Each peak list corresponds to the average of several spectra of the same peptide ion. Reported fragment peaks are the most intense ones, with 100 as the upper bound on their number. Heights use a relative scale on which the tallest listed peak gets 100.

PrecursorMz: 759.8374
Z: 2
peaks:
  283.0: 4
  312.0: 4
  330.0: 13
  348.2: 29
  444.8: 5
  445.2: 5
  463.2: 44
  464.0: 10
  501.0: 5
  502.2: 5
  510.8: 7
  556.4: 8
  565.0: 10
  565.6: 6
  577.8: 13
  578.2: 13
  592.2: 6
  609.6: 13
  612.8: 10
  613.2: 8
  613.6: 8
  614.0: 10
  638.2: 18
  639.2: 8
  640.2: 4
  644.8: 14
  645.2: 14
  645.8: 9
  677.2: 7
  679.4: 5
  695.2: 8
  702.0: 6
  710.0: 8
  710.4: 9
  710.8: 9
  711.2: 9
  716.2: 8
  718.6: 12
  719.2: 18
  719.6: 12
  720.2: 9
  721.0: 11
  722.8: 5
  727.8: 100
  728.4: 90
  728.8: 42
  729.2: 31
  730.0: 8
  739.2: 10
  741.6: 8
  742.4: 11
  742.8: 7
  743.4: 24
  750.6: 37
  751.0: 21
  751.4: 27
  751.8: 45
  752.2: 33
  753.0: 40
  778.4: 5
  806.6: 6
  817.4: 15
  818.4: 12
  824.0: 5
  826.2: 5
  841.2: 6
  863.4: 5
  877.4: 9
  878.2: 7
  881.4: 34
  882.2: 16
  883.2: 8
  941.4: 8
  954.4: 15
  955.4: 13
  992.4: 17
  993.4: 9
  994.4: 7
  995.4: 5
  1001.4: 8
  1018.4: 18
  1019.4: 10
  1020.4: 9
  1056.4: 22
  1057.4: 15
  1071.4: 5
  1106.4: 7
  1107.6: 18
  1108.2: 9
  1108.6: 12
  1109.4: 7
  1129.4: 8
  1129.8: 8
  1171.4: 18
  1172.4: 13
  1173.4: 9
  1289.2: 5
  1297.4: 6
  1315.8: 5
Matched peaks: 348.2 = y4, 445.2 = y5-H2O, 463.2 = y5, 578.2 = y6, 638.2 = b6, 639.2 = b6 M+1, 644.8 = y13(2+), 695.2 = b7, 710.4 = y14(2+), 750.6 = precursor-H2O(2+), 751.8 = precursor-NH3(2+), 863.4 = y9-H2O, 881.4 = y9, 941.4 = b9, 1001.4 = y10-NH3, 1018.4 = y10, 1019.4 = y10 M+1, 1056.4 = b10, 1057.4 = b10 M+1, 1129.4 = y11-NH3, 1171.4 = b11, 1172.4 = b11 M+1
Call: VMAAQHGM(ox)VDDGSGK
How sure: firm
Modified residues: oxidation on M8; Calculated monoisotopic mass: 1517.6603 Da; Share of listed intensity explained: 28%; Bonds covered: 8 of 14; Order not shown by the fragments: A3-Q5, M8-V9, G12-K15

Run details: This sample is of Danio rerio origin. The fragments were produced by CID. Fragment tolerance: 0.5 m/z.